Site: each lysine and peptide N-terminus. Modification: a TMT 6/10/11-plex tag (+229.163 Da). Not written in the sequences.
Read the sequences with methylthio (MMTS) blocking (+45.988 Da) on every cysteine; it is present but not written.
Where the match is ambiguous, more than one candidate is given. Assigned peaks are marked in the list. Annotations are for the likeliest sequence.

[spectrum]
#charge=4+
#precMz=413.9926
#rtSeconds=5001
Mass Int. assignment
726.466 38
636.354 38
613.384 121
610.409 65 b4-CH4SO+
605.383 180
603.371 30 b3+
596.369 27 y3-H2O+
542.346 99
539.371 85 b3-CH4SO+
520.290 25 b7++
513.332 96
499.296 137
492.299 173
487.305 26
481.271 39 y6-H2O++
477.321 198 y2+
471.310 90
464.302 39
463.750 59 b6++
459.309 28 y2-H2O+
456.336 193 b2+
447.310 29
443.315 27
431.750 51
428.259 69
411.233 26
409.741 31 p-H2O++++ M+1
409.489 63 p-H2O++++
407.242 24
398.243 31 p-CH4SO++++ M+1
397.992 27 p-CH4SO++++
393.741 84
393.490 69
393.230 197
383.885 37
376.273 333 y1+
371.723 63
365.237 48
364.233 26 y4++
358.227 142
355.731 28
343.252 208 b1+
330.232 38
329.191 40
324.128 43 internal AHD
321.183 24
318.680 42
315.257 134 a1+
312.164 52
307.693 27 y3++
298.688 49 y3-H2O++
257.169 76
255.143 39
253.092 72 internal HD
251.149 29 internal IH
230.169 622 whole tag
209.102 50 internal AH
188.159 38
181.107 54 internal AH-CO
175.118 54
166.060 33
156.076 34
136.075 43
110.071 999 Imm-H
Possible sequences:
  ILM(ox)AHDIHTK, probability 0.99
Modifications: oxidation on M3 | Chemical formula: C68[13C]8H127N17[15N]2O19S | Theoretical neutral mass: 1651.9485 Da | Error: -4.4 ppm | Precursor neutral mass: 1651.941 Da
Looks chimeric with: YVIHAVGPR (3+, m/z 414.25): y1+ 175.12, y3+ 329.19, y4+ 428.26, b2+ 492.30, y5+ 499.30, b3+ 605.38, y6+ 636.35

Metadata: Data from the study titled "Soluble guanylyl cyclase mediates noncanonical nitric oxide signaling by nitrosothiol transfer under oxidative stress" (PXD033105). Species listed for the study: Mus musculus and Rattus norvegicus. The proteins had been digested by trypsin. Instrument = Q Exactive HF.